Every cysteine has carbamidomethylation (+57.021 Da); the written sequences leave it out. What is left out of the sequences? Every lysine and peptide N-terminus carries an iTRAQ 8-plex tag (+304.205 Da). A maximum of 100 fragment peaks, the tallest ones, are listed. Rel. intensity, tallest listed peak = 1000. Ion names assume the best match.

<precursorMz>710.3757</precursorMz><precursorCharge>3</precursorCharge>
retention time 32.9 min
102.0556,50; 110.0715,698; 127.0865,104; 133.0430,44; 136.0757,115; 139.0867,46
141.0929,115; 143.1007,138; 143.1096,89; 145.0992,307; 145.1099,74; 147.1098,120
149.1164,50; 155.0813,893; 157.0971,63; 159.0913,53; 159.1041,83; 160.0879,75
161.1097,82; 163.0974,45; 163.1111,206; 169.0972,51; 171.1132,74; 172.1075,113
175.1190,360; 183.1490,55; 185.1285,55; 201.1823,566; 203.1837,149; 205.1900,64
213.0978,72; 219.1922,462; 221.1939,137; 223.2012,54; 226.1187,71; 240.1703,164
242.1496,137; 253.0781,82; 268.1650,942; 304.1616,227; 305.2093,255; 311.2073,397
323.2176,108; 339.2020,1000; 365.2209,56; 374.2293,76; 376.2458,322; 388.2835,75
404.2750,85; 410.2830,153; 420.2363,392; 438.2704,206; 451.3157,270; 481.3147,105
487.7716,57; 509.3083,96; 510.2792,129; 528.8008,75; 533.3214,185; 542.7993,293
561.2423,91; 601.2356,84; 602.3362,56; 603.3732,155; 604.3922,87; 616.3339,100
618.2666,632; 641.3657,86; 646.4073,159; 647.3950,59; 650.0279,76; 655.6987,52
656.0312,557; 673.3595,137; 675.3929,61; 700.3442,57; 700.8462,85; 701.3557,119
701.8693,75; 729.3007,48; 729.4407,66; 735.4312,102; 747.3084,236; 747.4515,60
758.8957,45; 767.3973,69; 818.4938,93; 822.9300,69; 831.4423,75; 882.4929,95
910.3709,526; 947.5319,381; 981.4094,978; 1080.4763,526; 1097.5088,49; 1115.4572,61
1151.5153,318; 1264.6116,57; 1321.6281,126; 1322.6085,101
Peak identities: 110.0715 Imm-H | 420.2363 b_1 | 947.5319 b_6 | 542.7993 b_7++ | 305.2093 intact tag | 533.3214 b_2 | 646.4073 b_3 | 673.3595 b_9++ | 616.3339 b_8++ | 818.4938 b_5 | 767.3973 y_4-NH3 | 729.4407 b_4-H2O | 747.4515 b_4 | 102.0556 Imm-E
Shortlist:
1. DIITAEHFNSMKD (0.85)
2. none of these (0.15)
Modifications: only the fixed ones | Theoretical neutral mass: 2128.1084 Da | Explained intensity: 16% | Bonds covered: 9 of 12 | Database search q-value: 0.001 | Stretches of unproven order: S10-D13

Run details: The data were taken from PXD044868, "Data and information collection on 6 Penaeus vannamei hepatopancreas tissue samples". The biological source of the sample is Penaeus vannamei. The sample: material: hepatopancreas; treatment: white spot syndrome virus infection; time: 12 h post infection. Protease: trypsin. Acquired on Q Exactive HF.